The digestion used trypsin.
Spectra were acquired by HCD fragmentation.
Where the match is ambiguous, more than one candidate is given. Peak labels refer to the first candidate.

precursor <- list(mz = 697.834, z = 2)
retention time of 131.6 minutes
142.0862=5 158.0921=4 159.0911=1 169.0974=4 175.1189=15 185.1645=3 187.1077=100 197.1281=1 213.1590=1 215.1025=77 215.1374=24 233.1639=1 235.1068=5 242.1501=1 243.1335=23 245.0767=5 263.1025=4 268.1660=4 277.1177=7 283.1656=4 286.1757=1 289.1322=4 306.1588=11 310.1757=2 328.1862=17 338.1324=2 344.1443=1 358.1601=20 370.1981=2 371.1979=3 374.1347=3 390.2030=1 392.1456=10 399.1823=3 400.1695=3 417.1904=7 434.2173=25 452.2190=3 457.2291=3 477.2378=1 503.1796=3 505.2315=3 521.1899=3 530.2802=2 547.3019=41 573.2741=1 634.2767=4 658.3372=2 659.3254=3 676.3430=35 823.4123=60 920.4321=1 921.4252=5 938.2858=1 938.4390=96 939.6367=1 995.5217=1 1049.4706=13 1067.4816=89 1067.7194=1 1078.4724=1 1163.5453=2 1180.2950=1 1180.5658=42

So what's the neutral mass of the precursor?
1393.653 Da, found by subtracting 1.00728 from the m/z and multiplying the difference by 2.

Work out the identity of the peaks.
175.1189 -> y1 +R, 306.1588 -> y2 +M, 434.2173 -> y3 +Q, 547.3019 -> y4 +I, 676.3430 -> y5 +E, 823.4123 -> y6 +F, 938.4390 -> y7 +D, 1067.4816 -> y8 +E, 1180.5658 -> y9 +L, 215.1025 -> b2 +DV, 328.1862 -> b3 +L, 457.2291 -> b4 +E, 158.0921 -> y1-NH3, 289.1322 -> y2-NH3, 417.1904 -> y3-NH3, 530.2802 -> y4-NH3, 658.3372 -> y5-H2O, 920.4321 -> y7-H2O, 1049.4706 -> y8-H2O, 1163.5453 -> y9-NH3, 310.1757 -> b3-H2O, 187.1077 -> a2, 185.1645 -> int(VL-CO), 213.1590 -> int(VL), 215.1374 -> int(LE-CO), 235.1068 -> int(DF-CO), 242.1501 -> int(IQ), 243.1335 -> int(LE), 245.0767 -> int(ED), 263.1025 -> int(DF), 277.1177 -> int(FE), 358.1601 -> int(LED), 374.1347 -> int(EDF-H2O), 390.2030 -> int(FEI), 392.1456 -> int(EDF), 505.2315 -> int(LEDF), 521.1899 -> int(EDFE)

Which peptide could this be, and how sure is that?
DVLEDFEIQMR (99%)

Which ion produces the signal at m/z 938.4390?
At m/z 938.4390 the ion is y7, which denotes the last 7 residues (DFEIQMR), charge 1+.

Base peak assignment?
m/z 187.1077, ion a2, the first 2 residues (DV), charge 1+, minus CO.

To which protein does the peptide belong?
Tail-specific protease (AZI86_17270, A0A150WEW0, Bdellovibrio bacteriovorus), residues 225 to 235 (not unique: other genes encoding it, 3).

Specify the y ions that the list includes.
y1, y2, y3, y4, y5, y6, y7, y8 and y9.